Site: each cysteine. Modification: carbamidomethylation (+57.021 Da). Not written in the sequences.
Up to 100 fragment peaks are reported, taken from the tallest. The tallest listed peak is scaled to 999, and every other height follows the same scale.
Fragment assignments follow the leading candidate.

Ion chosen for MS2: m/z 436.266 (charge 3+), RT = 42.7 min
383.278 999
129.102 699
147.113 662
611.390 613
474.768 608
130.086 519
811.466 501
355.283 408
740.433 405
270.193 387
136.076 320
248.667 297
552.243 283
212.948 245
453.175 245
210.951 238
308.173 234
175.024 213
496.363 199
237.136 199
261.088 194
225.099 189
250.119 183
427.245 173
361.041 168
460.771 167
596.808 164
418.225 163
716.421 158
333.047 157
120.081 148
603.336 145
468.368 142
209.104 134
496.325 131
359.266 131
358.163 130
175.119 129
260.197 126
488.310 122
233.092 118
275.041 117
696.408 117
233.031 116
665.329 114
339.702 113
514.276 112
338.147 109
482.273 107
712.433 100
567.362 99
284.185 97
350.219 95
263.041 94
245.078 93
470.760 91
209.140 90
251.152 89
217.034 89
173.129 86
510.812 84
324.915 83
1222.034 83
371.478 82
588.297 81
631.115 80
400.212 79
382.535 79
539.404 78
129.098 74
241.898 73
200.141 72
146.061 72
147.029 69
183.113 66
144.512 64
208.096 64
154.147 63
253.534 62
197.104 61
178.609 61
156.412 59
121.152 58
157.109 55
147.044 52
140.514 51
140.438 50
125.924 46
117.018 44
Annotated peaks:
- b3, 383.278
- y1-H2O, 129.102
- y1, 147.113
- b5, 611.390
- b8^2+, 474.768
- y1-NH3, 130.086
- b7, 811.466
- a3, 355.283
- b6, 740.433
- b2, 270.193
- y4^2+, 248.667
- DEAH internal, 453.175
- AHV internal, 308.173
- b4, 496.363
- HV internal, 237.136
- a4, 468.368
- AH internal, 209.104
- y4, 496.325
- y3, 359.266
- IDE internal, 358.163
- y2, 260.197
- y6, 696.408
- y6-H2O^2+, 339.702
- EAH internal, 338.147
- a6, 712.433
- y5, 567.362
- y5^2+, 284.185
- HVI internal, 350.219
- DE internal, 245.078
- HV-CO internal, 209.140
Peptide call: RIIIDEAHVIK (confidence 99%)
Explained intensity: 57%
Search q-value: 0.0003
Source protein: DNA repair protein RAD5, putative (PBANKA_1356400, A0A509ASZ4)
Location: 885-895
Order taken from the database: R1-I2

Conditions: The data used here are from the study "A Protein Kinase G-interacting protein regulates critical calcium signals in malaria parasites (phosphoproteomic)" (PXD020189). Sampled organism(s): Plasmodium berghei ANKA. The sample: strain: ANKA. The sample was digested using trypsin. Tandem mass spectra were obtained on Orbitrap Fusion Lumos.